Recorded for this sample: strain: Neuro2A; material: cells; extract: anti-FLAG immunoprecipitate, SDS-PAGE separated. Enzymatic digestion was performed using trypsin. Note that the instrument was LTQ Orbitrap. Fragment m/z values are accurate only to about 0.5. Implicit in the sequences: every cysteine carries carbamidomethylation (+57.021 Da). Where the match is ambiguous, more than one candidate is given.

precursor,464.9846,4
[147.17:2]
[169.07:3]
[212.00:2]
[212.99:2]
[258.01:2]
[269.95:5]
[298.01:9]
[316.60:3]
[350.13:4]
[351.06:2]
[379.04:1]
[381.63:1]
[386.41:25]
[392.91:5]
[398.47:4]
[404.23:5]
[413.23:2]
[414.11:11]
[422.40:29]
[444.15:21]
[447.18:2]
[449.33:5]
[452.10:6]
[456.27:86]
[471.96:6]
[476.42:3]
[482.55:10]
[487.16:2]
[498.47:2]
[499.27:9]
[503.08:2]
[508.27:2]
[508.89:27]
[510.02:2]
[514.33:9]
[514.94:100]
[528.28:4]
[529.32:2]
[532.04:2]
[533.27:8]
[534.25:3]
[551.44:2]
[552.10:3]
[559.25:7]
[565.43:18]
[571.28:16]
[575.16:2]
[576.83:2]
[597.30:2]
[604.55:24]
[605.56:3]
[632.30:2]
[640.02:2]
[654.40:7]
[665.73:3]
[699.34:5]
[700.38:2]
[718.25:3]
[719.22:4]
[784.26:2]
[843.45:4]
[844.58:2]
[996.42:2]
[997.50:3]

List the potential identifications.
EGEPDHHIVPNVEKEK, 99%

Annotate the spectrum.
* 404.23 = y3
* 533.27 = y4
* 843.45 = y7
* 422.40 = y7++
* 471.96 = y8++
* 444.15 = y11+++
* 482.55 = y12+++
* 514.94 = y13+++
* 413.23 = b4
* 169.07 = b2-H2O
* 298.01 = b3-H2O
* 784.26 = b7-H2O
* 996.42 = b9-H2O
* 604.55 = b11-H2O++
* 534.25 = y4 13C
* 844.58 = y7 13C

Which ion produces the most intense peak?
The peak at m/z 514.94 belongs to y13+++, i.e. the last 13 residues (PDHHIVPNVEKEK), charge 3+.

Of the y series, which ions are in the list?
y3, y4, y7, y8, y11, y12 and y13.

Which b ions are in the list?
b4.

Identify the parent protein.
PDZ domain-containing protein 8 (Pdzd8, B9EJ80), residues 791 to 806.